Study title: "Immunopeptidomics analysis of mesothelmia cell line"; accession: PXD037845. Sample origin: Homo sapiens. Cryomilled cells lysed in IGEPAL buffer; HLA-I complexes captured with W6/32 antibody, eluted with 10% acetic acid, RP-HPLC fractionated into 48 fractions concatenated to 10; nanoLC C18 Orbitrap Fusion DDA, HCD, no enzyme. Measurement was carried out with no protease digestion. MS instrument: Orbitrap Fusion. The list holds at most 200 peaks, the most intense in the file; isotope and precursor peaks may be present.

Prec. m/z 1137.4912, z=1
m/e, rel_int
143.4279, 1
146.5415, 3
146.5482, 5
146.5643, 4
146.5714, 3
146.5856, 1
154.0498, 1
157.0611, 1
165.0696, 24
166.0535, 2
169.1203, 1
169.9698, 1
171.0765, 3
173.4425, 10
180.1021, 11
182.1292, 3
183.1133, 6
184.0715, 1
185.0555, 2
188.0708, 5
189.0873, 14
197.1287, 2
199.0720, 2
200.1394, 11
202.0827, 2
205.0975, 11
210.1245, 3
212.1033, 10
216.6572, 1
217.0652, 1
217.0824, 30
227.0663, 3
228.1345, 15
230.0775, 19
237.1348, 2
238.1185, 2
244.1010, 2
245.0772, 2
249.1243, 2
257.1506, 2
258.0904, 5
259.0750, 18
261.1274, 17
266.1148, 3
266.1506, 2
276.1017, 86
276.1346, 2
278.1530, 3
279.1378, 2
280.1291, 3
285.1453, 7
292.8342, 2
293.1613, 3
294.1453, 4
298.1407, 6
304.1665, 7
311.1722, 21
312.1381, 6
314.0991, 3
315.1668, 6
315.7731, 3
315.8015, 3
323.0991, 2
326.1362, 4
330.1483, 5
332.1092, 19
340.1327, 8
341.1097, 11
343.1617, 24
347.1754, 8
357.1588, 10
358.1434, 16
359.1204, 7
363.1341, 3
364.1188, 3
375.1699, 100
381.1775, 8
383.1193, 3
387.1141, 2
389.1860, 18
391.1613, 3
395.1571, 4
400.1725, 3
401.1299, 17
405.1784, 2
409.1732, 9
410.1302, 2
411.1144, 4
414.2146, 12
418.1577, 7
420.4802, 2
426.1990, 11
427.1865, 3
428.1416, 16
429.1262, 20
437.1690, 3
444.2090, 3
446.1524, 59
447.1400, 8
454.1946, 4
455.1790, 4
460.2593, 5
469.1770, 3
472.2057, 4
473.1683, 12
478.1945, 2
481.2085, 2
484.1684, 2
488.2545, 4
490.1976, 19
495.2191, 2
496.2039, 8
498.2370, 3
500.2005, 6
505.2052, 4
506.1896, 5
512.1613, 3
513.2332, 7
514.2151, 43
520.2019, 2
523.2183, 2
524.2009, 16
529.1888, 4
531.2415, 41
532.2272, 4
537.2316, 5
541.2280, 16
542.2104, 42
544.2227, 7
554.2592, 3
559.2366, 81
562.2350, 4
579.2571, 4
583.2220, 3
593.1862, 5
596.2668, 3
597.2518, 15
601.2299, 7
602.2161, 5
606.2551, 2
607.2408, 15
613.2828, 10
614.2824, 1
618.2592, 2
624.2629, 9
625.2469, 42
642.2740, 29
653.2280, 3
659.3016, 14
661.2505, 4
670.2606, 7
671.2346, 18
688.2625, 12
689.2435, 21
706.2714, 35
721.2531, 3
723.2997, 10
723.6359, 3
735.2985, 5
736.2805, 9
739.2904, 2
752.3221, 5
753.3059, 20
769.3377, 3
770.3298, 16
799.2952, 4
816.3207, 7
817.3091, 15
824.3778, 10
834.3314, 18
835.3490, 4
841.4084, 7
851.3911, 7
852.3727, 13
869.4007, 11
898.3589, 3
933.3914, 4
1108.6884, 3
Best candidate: SEDNIM(ox)QVW
Estimated confidence: almost certain, 99%
Modified residues: oxidation on M6 | Molecular formula: C48H72N12O18S | Calculated monoisotopic mass: 1136.4808 Da | Bond coverage: 7 of 8 | Protein: Histone-binding protein RBBP4 (RBBP4, Q09028) | Residues: 394-402 | Measured neutral mass: 1136.484 Da
Peaks accounted for: 375.1699 internal NIM(ox) | 559.2366 b5 | 446.1524 b4 | 542.2104 b5-NH3 | 531.2415 a5 | 706.2714 b6 | 217.0824 b2 | 642.2740 b6-CH4SO | 343.1617 internal DNI | 689.2435 b6-NH3 | 429.1262 b4-NH3 | 490.1976 internal DNIM(ox) | 332.1092 b3 | 389.1860 internal IM(ox)Q | 834.3314 b7 | 770.3298 b7-CH4SO | 541.2280 b5-H2O | 428.1416 b4-H2O | 817.3091 b7-NH3 | 189.0873 a2 | 414.2146 y3-H2O | 688.2625 b6-H2O | 341.1097 internal EDN-H2O | 869.4007 b8-CH4SO | 205.0975 y1 | 304.1665 y2 | 816.3207 b7-H2O | 359.1204 internal EDN | 418.1577 a4 | 472.2057 internal EDNI | 488.2545 internal IM(ox)QV | 933.3914 b8 | 579.2571 y4 | 562.2350 y4-NH3